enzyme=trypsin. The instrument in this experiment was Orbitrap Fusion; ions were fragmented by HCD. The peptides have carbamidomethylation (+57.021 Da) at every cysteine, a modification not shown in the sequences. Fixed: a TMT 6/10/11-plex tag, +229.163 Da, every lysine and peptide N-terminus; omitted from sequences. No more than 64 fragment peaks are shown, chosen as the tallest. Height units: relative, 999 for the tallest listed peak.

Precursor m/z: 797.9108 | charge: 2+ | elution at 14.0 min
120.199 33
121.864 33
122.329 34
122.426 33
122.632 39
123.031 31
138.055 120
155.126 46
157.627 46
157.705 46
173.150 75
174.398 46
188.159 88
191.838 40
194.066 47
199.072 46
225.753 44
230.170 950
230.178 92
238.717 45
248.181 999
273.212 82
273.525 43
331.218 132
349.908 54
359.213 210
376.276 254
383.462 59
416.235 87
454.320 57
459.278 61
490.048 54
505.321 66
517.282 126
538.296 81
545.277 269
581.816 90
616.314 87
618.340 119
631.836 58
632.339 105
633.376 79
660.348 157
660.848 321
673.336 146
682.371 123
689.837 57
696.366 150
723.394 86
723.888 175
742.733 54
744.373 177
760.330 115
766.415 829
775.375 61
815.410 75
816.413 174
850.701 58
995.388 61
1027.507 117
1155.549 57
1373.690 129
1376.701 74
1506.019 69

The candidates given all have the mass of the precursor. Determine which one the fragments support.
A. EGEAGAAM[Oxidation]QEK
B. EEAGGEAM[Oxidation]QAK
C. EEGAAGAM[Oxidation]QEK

Best fit: A

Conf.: high
What each peak is: 230.17: tag ion | 545.28: b_3 | 376.28: y_1 | 359.21: b_1 | 744.37: b_6 | 673.34: b_5 | 331.22: a_1 | 517.28: a_3 | 416.24: b_2 | 616.31: b_4 | 633.38: y_3 | 815.41: b_7 | 505.32: y_2 | 1155.55: b_10-CH4SO